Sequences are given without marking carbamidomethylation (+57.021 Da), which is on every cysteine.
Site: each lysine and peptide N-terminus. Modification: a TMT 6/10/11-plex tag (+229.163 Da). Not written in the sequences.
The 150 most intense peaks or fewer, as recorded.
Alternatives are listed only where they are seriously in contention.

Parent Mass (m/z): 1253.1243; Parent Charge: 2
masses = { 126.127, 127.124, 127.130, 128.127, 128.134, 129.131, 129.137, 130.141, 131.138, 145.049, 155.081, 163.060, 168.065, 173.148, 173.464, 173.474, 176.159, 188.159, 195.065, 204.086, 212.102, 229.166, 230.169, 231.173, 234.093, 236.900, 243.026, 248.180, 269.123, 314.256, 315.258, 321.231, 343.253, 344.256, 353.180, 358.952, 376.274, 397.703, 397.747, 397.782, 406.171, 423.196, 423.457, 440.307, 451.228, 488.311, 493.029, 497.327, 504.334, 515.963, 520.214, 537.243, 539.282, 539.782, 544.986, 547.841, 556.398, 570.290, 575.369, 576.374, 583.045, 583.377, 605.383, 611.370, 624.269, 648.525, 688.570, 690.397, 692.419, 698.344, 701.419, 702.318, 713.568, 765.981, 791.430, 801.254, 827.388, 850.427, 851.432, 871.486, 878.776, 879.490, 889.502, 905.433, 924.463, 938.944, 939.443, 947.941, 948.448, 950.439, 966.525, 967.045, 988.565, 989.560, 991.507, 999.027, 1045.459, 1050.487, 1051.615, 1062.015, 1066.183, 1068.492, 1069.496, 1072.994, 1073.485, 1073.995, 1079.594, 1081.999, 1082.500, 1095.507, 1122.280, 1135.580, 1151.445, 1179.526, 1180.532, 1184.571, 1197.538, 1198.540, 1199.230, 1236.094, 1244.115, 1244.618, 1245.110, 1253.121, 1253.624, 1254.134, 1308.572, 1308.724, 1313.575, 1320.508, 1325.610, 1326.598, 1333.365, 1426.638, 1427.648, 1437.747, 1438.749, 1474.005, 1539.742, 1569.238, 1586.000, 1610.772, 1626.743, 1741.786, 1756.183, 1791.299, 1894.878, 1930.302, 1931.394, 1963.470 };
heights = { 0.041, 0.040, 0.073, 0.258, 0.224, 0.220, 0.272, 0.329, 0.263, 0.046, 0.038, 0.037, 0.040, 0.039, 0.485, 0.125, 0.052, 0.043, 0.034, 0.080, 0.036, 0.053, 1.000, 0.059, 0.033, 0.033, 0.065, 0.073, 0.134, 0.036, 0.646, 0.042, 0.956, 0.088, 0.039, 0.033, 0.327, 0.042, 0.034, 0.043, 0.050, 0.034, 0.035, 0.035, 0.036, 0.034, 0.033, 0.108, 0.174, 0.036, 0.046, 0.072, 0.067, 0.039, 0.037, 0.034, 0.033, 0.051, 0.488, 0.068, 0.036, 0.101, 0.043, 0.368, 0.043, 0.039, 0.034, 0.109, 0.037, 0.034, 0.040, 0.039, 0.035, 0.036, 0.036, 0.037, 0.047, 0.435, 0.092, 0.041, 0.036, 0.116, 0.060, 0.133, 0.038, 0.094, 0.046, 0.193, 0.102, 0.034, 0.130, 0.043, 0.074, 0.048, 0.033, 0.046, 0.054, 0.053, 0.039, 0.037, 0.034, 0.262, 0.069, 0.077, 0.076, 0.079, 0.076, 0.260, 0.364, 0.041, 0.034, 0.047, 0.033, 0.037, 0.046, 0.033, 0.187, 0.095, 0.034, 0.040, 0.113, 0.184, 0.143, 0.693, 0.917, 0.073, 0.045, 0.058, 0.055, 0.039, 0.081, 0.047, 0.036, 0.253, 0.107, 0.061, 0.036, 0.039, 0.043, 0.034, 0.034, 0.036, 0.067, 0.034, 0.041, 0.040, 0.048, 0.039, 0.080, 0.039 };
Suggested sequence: IPGNPGNSITQEW[Dioxidation]CDAQK, probability 90%
PTMs: dioxidation on W13 | Formula: C101[13C]8H171N27[15N]2O36S | Calculated mass: 2504.2371 Da | Bonds covered: 15 of 17 | Species: Chaetomium thermophilum | Precursor neutral mass: 2504.234 Da | Order not fixed by the main ion series: P5-N7
Ion assignments: 126.127 is reporter ion, 127.124 is reporter ion, 127.130 is reporter ion, 128.127 is reporter ion, 128.134 is reporter ion, 129.131 is reporter ion, 129.137 is reporter ion, 130.141 is reporter ion, 131.138 is reporter ion, 155.081 is int. PG, 212.102 is int. NP, 230.169 is tag ion, 231.173 is tag ion+i, 269.123 is int. PGN, 315.258 is a1, 343.253 is b1, 344.256 is b1+i, 376.274 is y1, 423.196 is int. PGNPG, 440.307 is b2, 497.327 is b3, 504.334 is y2, 537.243 is int. PGNPGN, 570.290 is int. PGNSIT, 575.369 is y3, 576.374 is y3+i, 583.377 is a4, 611.370 is b4, 690.397 is y4, 850.427 is y5, 851.432 is y5+i, 879.490 is b7, 938.944 is y14-H2O²⁺, 939.443 is y14-H2O²⁺+i, 947.941 is y14²⁺, 948.448 is y14²⁺+i, 966.525 is b8, 1050.487 is y6-H2O, 1068.492 is y6, 1069.496 is y6+i, 1072.994 is y17-H2O²⁺, 1079.594 is b9, 1081.999 is y17²⁺, 1082.500 is y17²⁺+i, 1179.526 is y7-H2O, 1180.532 is y7-H2O+i, 1197.538 is y7, 1198.540 is y7+i, 1244.115 is p-H2O²⁺, 1244.618 is p-H2O²⁺+i, 1245.110 is p-H2O²⁺+2i, 1253.121 is p²⁺, 1253.624 is p²⁺+i, 1254.134 is p²⁺+2i, 1308.572 is y8-NH3, 1325.610 is y8, 1426.638 is y9, 1427.648 is y9+i, 1437.747 is b12, 1438.749 is b12+i, 1539.742 is y10, 1626.743 is y11, 1894.878 is y14

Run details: In terms of species, the sample is from Thermochaetoides thermophila. Recorded for this sample: strain: CGMCC 3.17990; material: mycelium; medium: CCM medium; time: 3 days growth; temperature: 30, 50 and 55 °C mixed in one TMT set; fraction: 17. Protease for the digest: trypsin. Spectra were recorded on Q Exactive Plus using HCD fragmentation.